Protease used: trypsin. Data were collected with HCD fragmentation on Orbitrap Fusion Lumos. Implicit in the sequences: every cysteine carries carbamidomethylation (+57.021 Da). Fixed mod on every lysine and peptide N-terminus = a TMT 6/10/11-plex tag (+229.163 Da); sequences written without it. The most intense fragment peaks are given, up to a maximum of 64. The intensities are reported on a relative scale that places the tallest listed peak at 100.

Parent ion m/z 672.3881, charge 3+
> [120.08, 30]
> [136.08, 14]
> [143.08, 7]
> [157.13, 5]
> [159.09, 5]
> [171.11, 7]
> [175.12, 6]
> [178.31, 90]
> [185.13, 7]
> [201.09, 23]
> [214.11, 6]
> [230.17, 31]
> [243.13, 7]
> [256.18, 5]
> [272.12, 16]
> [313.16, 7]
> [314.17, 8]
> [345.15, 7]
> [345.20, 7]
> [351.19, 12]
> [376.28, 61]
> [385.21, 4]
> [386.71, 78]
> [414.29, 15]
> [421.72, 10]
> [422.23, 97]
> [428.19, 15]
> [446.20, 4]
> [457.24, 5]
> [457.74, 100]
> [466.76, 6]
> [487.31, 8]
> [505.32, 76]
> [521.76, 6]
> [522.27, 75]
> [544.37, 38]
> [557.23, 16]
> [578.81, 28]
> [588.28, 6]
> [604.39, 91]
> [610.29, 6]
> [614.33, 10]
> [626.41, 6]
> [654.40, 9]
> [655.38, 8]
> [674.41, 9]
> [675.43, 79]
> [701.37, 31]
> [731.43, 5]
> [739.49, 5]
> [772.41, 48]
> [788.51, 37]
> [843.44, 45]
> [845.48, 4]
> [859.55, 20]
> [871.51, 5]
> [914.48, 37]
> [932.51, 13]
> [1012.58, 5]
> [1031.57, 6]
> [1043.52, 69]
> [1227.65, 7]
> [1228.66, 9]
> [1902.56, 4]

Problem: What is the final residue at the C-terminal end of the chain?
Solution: Lysine, i.e. K.

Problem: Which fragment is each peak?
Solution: 376.28 y1; 505.32 y2; 604.39 y3; 675.43 y4; 788.51 y5; 859.55 y6; 345.20 b1; 588.28 b4; 701.37 b5; 772.41 b6; 843.44 b7; 914.48 b8; 1043.52 b9; 1227.65 b11; 487.31 y2-H2O; 143.08 int AA; 157.13 int LA-CO; 171.11 int GL; 185.13 int LA; 201.09 int AE; 243.13 int EL; 272.12 int AAE; 314.17 int AEL; 385.21 int AAEL; 230.17 whole tag; 1228.66 b11 iso1

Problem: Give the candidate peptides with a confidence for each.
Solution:
  N(+0.98)DAGLAAAELALAVEK: firm, 99%

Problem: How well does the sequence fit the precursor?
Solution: Since the calculated m/z is 672.3857, the error works out to +3.6 ppm.

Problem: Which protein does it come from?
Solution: Ureidoglycolate hydrolase (UAH, Q8VXY9), residues 300 to 315 (shared; other genes: 3).

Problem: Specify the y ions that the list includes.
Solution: y1, y2, y3, y4, y5 and y6.